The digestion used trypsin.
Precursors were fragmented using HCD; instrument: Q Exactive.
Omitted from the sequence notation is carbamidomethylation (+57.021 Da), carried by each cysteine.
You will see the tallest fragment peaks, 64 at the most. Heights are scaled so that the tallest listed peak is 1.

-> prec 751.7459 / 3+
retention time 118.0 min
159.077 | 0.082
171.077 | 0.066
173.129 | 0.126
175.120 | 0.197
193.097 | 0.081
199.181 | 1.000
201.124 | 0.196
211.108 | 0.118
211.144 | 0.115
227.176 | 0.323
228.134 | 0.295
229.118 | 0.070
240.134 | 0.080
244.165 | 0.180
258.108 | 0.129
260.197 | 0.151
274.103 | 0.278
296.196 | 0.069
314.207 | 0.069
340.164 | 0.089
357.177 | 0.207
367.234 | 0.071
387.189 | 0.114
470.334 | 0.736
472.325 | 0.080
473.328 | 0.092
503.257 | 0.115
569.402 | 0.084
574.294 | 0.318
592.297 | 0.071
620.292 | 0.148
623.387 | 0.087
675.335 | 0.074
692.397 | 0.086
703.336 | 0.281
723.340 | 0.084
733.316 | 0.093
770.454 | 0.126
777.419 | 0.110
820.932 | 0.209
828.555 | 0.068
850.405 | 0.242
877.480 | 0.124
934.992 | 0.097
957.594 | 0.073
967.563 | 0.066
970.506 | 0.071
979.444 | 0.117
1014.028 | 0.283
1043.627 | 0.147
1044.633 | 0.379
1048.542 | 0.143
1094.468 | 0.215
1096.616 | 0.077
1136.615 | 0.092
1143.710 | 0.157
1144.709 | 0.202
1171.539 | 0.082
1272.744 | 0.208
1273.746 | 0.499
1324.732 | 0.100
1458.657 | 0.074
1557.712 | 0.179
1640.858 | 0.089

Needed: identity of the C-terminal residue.
Lysine (K).

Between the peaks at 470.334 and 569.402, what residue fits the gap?
The peaks are 99.068 apart, matching valine (V) with residue mass 99.068.

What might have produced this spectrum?
* LISADLSTQDLENHFVPLLK: confident, 99%

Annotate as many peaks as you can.
199.181 a2, 227.176 b2, 260.197 y2, 274.103 int SAD, 296.196 b3-H2O, 314.207 b3, 357.177 int QDL, 367.234 b4-H2O, 387.189 int ISAD, 470.334 y4, 569.402 y5, 777.419 y13++, 820.932 y14++, 877.480 y15++, 934.992 y16++, 970.506 y17++, 1014.028 y18++, 1096.616 y9, 1324.732 y11, 1640.858 y14
Probably co-isolated: KQPVGLFYDLDEFEANVDR, 3+, precursor 752.37. Ions: 175.120 y1, 503.257 y4, 574.294 y5, 623.387 b6, 703.336 y6, 770.454 b7, 850.405 y7, 979.444 y8, 1048.542 b9, 1094.468 y9